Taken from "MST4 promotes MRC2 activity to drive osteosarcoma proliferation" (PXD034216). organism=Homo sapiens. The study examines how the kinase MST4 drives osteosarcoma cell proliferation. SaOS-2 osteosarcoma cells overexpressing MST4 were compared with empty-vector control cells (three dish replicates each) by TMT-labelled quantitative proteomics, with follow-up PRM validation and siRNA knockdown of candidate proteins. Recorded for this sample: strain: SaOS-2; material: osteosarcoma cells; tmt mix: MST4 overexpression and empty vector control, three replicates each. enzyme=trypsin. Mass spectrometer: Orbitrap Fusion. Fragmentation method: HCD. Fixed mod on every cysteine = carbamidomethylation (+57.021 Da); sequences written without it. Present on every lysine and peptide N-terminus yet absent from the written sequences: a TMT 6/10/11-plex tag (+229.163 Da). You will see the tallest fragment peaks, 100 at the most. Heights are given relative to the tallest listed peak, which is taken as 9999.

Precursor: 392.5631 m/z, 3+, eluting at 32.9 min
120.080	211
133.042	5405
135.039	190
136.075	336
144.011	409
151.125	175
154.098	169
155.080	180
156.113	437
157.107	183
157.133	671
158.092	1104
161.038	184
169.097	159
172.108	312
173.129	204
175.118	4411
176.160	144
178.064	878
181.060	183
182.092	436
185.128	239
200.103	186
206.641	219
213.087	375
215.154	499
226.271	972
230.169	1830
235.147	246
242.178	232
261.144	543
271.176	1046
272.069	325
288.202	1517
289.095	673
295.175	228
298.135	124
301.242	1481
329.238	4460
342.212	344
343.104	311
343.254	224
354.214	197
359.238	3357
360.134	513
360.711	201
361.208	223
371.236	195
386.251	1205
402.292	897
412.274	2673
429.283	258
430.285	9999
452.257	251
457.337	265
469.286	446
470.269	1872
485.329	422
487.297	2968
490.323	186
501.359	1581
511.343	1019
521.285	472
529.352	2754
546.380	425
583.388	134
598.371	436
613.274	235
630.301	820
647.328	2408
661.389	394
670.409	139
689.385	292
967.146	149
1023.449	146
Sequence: VTVCQALR
Confidence in the match: confident
PTMs: only the fixed ones
Elemental formula: C47[13C]4H91N14[15N]O14S
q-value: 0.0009
Precursor neutral mass: 1174.667 Da
Residues the ladder does not order: none
Annotated peaks: 175.118: y1, 288.202: y2, 359.238: y3, 487.297: y4, 647.328: y5, 329.238: b1, 430.285: b2, 529.352: b3, 689.385: b4, 157.107: y1-18, 158.092: y1-17, 271.176: y2-17, 342.212: y3-17, 469.286: y4-18, 470.269: y4-17, 630.301: y5-17, 412.274: b2-18, 511.343: b3-18, 301.242: a1, 402.292: a2, 501.359: a3, 661.389: a4, 157.133: internal-AL-28, 172.108: internal-QA-28, 185.128: internal-AL, 200.103: internal-QA, 289.095: internal-CQ, 360.134: internal-CQA, 133.042: C(cam) immonium, 230.169: intact tag